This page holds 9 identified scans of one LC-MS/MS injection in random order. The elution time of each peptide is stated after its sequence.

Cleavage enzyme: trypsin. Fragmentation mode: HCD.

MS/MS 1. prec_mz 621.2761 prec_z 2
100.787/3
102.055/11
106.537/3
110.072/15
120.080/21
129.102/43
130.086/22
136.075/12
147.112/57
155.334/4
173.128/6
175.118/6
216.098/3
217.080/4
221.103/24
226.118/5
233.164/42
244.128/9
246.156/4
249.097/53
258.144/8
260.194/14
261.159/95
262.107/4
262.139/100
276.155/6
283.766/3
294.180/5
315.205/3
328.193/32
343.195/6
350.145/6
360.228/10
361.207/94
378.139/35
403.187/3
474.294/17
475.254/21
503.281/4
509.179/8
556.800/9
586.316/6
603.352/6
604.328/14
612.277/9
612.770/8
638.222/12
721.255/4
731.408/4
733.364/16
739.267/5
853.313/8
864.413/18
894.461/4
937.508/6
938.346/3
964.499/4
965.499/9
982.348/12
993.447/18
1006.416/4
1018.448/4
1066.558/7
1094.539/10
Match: (-17.03)-QHEMETNELK (prob. 0.99)
Interpreted peaks: immonium E 102.055 | immonium H 110.072 | y1-H2O 129.102 | y1-NH3 130.086 | y1 147.112 | a2 221.103 | b2 249.097 | y2 260.194 | a3 350.145 | b3 378.139 | y4 503.281 | b4 509.179 | y5-H2O 586.316 | y5 604.328 | b5 638.222 | b6-H2O 721.255 | y6 733.364 | b6 739.267 | b7 853.313 | y7 864.413 | b8 982.348 | y8 993.447
RT: 48.3 min

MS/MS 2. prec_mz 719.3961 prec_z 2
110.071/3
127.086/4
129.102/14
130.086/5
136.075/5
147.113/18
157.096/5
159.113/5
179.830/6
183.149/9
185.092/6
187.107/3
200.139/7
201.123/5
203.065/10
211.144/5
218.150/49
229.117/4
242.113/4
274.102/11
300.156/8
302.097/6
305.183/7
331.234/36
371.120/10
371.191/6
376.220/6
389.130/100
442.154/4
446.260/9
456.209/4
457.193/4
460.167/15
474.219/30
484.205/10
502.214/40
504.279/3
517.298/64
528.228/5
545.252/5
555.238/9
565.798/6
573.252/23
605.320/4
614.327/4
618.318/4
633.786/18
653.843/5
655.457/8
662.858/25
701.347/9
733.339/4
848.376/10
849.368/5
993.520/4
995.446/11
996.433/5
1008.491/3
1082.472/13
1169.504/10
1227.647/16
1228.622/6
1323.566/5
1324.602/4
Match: LPPHTQIFQAGTK (prob. 0.99)
Interpreted peaks: immonium H 110.071 | y1-H2O 129.102 | y1-NH3 130.086 | y1 147.113 | a2 183.149 | b2 211.144 | y3 305.183 | y4 376.220 | y5 504.279 | y10(2+) 565.798 | y11-H2O(2+) 605.320 | y11(2+) 614.327 | y12-H2O(2+) 653.843 | y12(2+) 662.858 | y11 1227.647
RT: 56.7 min

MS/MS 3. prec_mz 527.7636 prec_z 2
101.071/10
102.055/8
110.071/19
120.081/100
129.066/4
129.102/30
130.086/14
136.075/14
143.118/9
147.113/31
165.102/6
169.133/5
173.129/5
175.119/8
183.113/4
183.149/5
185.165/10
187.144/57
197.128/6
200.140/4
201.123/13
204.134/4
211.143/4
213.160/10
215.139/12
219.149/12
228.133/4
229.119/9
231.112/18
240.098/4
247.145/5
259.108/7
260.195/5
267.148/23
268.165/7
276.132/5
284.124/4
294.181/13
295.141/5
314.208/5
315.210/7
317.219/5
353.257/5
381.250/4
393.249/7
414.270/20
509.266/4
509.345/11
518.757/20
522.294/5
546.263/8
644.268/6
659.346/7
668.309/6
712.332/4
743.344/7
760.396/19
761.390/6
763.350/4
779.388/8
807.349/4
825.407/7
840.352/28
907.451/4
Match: QFEQEVFK (prob. 0.99)
Interpreted peaks: a1 101.071 | immonium E 102.055 | immonium F 120.081 | y1-H2O 129.102 | y1-NH3 130.086 | y1 147.113 | b2-NH3 259.108 | b2 276.132 | y2 294.181 | y3 393.249 | prec-H2O(2+) 518.757 | y4 522.294 | b5-H2O 644.268 | b6-H2O 743.344 | y6-H2O 761.390 | y6 779.388
RT: 65.3 min

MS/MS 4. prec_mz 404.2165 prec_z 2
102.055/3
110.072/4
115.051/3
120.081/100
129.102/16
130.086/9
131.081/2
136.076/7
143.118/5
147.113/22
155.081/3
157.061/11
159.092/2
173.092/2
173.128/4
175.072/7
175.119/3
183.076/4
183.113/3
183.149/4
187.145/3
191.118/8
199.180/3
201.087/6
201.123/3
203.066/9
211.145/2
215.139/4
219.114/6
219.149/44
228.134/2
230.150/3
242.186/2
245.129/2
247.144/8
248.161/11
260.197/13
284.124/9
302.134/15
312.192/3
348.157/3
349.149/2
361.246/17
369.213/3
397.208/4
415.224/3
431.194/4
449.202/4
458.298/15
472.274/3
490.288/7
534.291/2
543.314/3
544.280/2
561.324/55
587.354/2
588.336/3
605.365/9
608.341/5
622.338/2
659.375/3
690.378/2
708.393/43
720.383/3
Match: SDFPITK (prob. 0.99)
Interpreted peaks: immonium F 120.081 | y1-H2O 129.102 | y1-NH3 130.086 | y1 147.113 | a2 175.072 | b2 203.066 | y2-H2O 230.150 | y2 248.161 | internal PIT 312.192 | y3 361.246 | y4 458.298 | y5-H2O 587.354 | y5-NH3 588.336 | y5 605.365
RT: 53.6 min

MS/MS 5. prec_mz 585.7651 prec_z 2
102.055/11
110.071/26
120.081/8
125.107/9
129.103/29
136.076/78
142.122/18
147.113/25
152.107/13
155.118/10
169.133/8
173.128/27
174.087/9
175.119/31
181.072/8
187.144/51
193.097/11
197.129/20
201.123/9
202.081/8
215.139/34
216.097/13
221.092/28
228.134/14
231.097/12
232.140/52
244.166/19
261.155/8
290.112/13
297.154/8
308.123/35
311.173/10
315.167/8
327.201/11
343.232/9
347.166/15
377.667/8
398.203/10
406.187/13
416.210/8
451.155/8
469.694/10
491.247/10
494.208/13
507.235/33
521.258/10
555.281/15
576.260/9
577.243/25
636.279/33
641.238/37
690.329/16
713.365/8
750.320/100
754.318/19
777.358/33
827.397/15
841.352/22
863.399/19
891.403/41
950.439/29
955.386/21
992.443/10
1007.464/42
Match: YGSLNETC(+57.02)AR (prob. 0.99)
Interpreted peaks: immonium E 102.055 | immonium Y 136.076 | y1 175.119 | a2 193.097 | b2 221.092 | b3-H2O 290.112 | internal SLN-H2O 297.154 | b3 308.123 | internal SLN 315.167 | y3 406.187 | y4 507.235 | prec-NH3(2+) 577.243 | y5 636.279 | y6 750.320 | y7 863.399 | y8 950.439 | y9 1007.464
RT: 41.6 min

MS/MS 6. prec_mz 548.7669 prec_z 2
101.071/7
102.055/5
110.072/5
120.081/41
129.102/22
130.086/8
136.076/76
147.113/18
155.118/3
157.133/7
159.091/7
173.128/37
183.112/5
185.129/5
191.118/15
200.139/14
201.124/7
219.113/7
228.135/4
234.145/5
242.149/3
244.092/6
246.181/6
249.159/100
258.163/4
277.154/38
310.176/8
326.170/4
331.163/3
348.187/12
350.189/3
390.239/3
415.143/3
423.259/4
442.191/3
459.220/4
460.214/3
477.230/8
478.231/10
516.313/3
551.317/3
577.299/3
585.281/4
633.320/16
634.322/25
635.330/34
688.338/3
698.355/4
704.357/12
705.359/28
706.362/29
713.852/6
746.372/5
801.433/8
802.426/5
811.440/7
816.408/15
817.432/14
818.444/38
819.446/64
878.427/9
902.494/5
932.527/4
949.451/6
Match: FADQPDIYK (prob. 0.99)
Interpreted peaks: immonium Q 101.071 | immonium F 120.081 | y1-H2O 129.102 | y1-NH3 130.086 | immonium Y 136.076 | y1 147.113 | a2 191.118 | b2 219.113 | y2 310.176 | internal PDI 326.170 | y3 423.259 | y5 635.330 | y6-NH3 746.372 | y7 878.427 | y8 949.451
RT: 63.5 min

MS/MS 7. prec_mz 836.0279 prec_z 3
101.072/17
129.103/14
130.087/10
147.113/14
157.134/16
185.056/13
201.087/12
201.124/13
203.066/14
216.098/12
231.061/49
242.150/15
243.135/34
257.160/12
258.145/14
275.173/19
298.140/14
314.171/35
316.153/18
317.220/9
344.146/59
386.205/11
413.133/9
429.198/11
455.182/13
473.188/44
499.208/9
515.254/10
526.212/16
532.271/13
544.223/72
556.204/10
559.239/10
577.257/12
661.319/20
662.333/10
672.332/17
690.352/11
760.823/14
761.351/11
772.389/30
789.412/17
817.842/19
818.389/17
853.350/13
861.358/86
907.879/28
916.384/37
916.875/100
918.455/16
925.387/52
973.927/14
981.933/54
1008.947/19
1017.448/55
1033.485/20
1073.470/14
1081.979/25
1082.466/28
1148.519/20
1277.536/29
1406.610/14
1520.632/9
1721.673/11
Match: DDLEAIQSNNEEDDEKEQEQK (prob. 0.99)
Interpreted peaks: immonium Q 101.072 | y1-H2O 129.103 | y1-NH3 130.087 | y1 147.113 | internal EA 201.087 | a2 203.066 | internal QS 216.098 | b2 231.061 | internal IQ 242.150 | internal LE 243.135 | y2-H2O 257.160 | y2-NH3 258.145 | y2 275.173 | internal LEA 314.171 | a3 316.153 | b3 344.146 | y3-H2O 386.205 | internal DLEA 429.198 | b4-H2O 455.182 | b4 473.188 | y4-NH3 515.254 | b5-H2O 526.212 | y4 532.271 | b5 544.223 | y5 661.319 | y12(2+) 760.823 | y6-NH3 772.389 | y6 789.412 | y13(2+) 817.842 | y14(2+) 861.358 | y15-H2O(2+) 916.384 | y15-NH3(2+) 916.875 | y7 918.455 | y15(2+) 925.387 | y16(2+) 981.933 | y17-NH3(2+) 1008.947 | y17(2+) 1017.448 | y8 1033.485 | y18-NH3(2+) 1073.470 | y18(2+) 1081.979 | b10-H2O 1082.466 | y9 1148.519 | y10 1277.536 | y11 1406.610 | y12 1520.632
RT: 55.3 min

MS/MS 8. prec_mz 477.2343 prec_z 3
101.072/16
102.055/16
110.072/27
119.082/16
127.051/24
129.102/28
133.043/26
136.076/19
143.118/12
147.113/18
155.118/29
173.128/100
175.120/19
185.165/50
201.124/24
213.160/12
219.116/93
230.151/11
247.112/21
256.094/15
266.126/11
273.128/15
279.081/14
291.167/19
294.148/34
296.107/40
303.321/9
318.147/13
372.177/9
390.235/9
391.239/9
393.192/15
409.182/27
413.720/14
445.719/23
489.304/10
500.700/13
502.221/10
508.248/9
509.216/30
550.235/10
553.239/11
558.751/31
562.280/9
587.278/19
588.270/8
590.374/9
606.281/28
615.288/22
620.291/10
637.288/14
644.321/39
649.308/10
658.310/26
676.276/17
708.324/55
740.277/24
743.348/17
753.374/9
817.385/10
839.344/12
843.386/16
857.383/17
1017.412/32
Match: TVIVC(+57.02)NHSNTER (prob. 0.99)
Interpreted peaks: immonium E 102.055 | immonium H 110.072 | immonium C(cam) 133.043 | a2 173.128 | y1 175.120 | b2 201.124 | y6(2+) 372.177 | y8-NH3(2+) 500.700 | y4-NH3 502.221 | y8(2+) 509.216 | y9-NH3(2+) 550.235 | y9(2+) 558.751 | y5-H2O 588.270 | y5 606.281 | y10(2+) 615.288 | y6 743.348 | y7 857.383 | y8 1017.412
RT: 29.2 min

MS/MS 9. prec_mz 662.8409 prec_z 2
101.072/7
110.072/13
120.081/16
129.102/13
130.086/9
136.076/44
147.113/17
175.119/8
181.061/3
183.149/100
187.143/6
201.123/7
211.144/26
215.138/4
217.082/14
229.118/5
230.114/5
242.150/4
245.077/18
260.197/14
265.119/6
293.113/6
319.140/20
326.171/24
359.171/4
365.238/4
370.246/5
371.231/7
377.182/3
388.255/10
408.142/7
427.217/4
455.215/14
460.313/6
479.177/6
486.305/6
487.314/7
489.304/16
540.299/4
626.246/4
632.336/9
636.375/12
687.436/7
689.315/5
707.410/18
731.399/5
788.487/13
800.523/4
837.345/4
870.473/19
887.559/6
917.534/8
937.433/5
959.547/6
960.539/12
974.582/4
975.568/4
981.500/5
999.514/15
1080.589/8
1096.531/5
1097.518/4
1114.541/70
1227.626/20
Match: DEYESQISLLK (prob. 0.90)
Interpreted peaks: immonium Q 101.072 | y1-H2O 129.102 | y1-NH3 130.086 | immonium Y 136.076 | y1 147.113 | a2 217.082 | b2 245.077 | y2 260.197 | b3 408.142 | y4 460.313 | y7 788.487 | y8 917.534 | y9 1080.589
RT: 90.1 min